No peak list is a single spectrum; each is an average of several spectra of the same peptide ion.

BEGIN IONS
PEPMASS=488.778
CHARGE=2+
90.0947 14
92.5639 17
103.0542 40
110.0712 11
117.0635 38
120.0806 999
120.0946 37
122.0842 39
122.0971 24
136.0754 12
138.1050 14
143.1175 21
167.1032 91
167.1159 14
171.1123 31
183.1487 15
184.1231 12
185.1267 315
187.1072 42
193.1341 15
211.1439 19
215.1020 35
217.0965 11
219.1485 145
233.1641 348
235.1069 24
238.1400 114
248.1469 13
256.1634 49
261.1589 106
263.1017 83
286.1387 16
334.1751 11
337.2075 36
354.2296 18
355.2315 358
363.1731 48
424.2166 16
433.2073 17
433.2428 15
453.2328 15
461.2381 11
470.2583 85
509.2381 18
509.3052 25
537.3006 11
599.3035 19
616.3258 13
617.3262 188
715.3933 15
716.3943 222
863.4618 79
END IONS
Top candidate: IFVFDVAR(+10)
Reliability: 0.99
Formula: C41[13C]6H71N7[15N]4O11; Calculated monoisotopic mass: 975.5417 Da; Intensity explained: 77%; Bonds covered: 7 of 7; Protein's organism: Escherichia coli; Residues whose order the peaks leave open: none
Interpreted peaks: {"immonium F": 120.0806, "internal VA-CO": 143.1175, "y1-H2O": 167.1159, "internal VA": 171.1123, "y1": 185.1267, "internal DV-CO": 187.1072, "internal DV": 215.1020, "a2": 233.1641, "internal FD-CO": 235.1069, "y2": 256.1634, "b2": 261.1589, "internal FD": 263.1017, "internal DVA": 286.1387, "y3": 355.2315, "internal FDVA": 433.2073, "y4-NH3": 453.2328, "internal VFDV": 461.2381, "y4": 470.2583, "internal FVFD": 509.2381, "y5": 617.3262, "y6": 716.3943, "y7": 863.4618}

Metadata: Derived from Escherichia coli. Note that fragmentation was by HCD.